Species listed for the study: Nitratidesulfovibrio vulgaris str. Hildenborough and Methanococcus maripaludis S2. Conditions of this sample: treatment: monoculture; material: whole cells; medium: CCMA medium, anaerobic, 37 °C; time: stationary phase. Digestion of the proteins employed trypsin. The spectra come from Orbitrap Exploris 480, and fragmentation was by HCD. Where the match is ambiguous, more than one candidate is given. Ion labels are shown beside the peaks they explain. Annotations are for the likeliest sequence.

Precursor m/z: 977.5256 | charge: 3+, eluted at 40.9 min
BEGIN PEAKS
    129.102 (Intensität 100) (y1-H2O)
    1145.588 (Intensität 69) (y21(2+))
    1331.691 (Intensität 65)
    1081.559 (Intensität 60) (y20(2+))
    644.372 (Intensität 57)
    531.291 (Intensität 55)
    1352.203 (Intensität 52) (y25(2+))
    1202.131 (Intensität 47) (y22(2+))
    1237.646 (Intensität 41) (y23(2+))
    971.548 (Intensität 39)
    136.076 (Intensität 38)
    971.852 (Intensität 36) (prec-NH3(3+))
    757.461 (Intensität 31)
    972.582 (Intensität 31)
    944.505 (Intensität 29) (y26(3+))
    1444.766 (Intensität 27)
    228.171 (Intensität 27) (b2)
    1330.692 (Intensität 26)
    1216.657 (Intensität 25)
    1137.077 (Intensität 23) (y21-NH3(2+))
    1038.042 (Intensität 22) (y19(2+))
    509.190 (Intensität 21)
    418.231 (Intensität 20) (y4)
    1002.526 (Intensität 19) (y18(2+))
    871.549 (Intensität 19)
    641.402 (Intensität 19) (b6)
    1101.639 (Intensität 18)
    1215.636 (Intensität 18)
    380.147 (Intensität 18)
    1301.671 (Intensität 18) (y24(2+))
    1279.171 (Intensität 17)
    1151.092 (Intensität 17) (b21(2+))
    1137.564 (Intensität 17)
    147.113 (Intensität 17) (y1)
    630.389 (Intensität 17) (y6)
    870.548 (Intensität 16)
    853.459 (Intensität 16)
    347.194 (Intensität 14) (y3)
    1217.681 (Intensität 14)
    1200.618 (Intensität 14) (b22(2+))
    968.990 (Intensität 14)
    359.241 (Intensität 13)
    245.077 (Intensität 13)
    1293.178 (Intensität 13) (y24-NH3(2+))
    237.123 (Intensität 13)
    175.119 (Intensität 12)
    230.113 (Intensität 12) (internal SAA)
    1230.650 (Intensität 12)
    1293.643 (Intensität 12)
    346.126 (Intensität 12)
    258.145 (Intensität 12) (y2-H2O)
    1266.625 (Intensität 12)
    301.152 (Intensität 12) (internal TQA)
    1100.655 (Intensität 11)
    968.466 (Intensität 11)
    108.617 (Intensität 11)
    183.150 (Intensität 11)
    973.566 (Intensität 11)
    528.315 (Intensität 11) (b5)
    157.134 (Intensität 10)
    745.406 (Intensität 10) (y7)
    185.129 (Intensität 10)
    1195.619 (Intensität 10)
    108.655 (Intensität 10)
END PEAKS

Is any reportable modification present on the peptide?
None.

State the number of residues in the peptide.
Number of residues: 27.

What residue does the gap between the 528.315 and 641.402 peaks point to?
Observed difference: 113.087. Matching residue: leucine or isoleucine (L/I). Residue mass: 113.084.

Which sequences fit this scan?
VKTQAIQSAAESTEMLLRIDDVIAAEK
Confidence in the match: very strong, 99%
Likely co-fragmented peptide: YTDELDDETLILGDIAR (2+), giving y1 = 175.119; y3 = 359.241; b3 = 380.147; b4 = 509.190; y5 = 531.291; y6 = 644.372; y7 = 757.461; y8 = 870.548; y12 = 1330.692